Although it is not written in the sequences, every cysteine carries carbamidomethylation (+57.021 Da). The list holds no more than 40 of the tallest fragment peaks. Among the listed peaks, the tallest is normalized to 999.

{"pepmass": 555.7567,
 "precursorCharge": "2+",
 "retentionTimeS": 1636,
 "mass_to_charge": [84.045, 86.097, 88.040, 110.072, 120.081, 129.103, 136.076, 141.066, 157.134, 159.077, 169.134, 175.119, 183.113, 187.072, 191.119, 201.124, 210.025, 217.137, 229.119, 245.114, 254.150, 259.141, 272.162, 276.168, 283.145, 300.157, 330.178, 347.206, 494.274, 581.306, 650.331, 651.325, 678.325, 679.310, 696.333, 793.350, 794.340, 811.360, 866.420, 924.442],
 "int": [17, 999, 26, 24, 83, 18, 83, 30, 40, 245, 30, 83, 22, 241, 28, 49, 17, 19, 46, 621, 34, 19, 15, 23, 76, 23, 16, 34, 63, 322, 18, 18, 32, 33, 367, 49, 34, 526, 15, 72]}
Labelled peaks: 175.12 = y1 +R | 276.17 = y2 +T | 347.21 = y3 +A | 494.27 = y4 +F | 581.31 = y5 +S | 696.33 = y6 +N[Deamidated] | 811.36 = y7 +D | 924.44 = y8 +I | 187.07 = b2 +DA | 300.16 = b3 +I | 259.14 = y2-NH3 | 330.18 = y3-NH3 | 678.33 = y6-H2O | 679.31 = y6-NH3 | 793.35 = y7-H2O | 794.34 = y7-NH3 | 88.04 = a1 | 159.08 = a2 | 272.16 = a3 | 201.12 = int ID-CO | 229.12 = int ID | 86.10 = imm L/I | 120.08 = imm F
Putative peptide: DAIDN[Deamidated]SFATR
Certainty: high
Modified residues: deamidation on N5
Elemental formula: C46H71N13O19
Precursor mass error: -0.1 ppm
Explained intensity: 75%
Backbone bonds with an ion: 8 of 9
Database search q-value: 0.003
Source protein: 40S ribosomal protein S4 (FUG_LOCUS55317, A0A4E9D9E9)
Position in protein: 852-861
Organism: Gibberella zeae
Observed mass: 1109.499 Da

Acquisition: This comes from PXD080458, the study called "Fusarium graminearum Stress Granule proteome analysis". The sample derives from Fusarium graminearum. Sample details: extract: stress granule-enriched fraction. Digested with trypsin. The spectra were recorded on Q Exactive.